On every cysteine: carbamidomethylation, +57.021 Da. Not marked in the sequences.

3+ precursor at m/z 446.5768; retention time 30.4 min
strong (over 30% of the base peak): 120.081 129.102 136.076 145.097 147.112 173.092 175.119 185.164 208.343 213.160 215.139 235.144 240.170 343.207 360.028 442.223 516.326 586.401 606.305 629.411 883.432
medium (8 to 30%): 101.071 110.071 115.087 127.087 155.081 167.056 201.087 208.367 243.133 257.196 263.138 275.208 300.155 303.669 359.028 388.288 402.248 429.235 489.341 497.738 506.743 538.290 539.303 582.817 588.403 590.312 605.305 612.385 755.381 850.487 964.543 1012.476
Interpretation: IVLEGASEHNLR [0.99]
Theoretical neutral mass: 1336.7099 Da
Error: -1.0 ppm
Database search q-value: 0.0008
Neutral mass: 1336.709 Da
Order not shown by the fragments: I1-V2, G5-A6, S7-E8, N10-L11
Fragment matches: 175.119: y1, 402.248: y3, 539.303: y4, 755.381: y6, 883.432: y8, 442.223: y8++, 1012.476: y9, 506.743: y9++, 213.160: b2, 497.738: y9-H2O++, 185.164: a2, 300.155: internal LEG, 110.071: imm. H
Likely also present: TAAENDFVTLKK, charge 3, m/z 446.24; its peaks: 147.112: y1, 173.092: b2, 275.208: y2, 388.288: y3, 489.341: y4, 588.403: y5, 964.543: y8

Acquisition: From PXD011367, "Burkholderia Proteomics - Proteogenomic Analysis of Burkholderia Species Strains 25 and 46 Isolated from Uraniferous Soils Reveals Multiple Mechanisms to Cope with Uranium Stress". Taxonomy: Burkholderia sp. H5.7(2011). Sample conditions: strain: SRS-46; genome: SAMN08567954; material: cells; treatment: uranyl nitrate; dose: 1000 µM uranium; time: 1 day; medium: 4 M medium with 0.04% yeast extract. Protein cleavage by trypsin. Acquisition was done on Q Exactive.